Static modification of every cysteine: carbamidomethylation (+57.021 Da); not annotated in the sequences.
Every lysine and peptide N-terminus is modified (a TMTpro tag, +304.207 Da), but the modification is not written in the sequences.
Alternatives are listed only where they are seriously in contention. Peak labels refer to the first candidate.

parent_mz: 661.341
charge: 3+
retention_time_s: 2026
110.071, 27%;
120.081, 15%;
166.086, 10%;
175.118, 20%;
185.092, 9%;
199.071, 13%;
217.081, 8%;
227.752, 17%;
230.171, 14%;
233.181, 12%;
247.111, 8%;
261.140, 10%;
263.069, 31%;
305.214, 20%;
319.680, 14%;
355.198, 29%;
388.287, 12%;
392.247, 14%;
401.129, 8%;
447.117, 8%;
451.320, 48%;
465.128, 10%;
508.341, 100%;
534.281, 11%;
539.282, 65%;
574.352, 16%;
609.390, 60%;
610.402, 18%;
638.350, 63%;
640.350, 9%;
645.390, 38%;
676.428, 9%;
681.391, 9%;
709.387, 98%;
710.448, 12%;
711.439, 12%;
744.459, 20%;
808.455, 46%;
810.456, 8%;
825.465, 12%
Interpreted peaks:
y1 +K 451.320
y2 +G 508.341
y3 +T 609.390
y5 +DT 825.465
b1 +S 392.247
b2 +M[Oxidation] 539.282
b3 +V 638.350
b4 +A 709.387
b5 +V 808.455
b3-CH4SO 574.352
b4-CH4SO 645.390
b5-CH4SO 744.459
a4 681.391
int DT-H2O 199.071
int DT 217.081
int M[Oxidation]V 247.111
int M[Oxidation]D 263.069
int M[Oxidation]DSD 465.128
tag ion 305.214
Rank 1: SM[Oxidation]VAVM[Oxidation]DSDTTGK 99%
Modified residues: oxidation on M2 and oxidation on M6
Intensity explained: 70%
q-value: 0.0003
Residues the ladder does not order: M6-S8, D9-T10

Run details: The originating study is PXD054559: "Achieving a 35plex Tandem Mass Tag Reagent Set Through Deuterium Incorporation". Species: Homo sapiens. Recorded for this sample: material: cells. Proteolytic enzyme: trypsin. Fragmentation technique: HCD.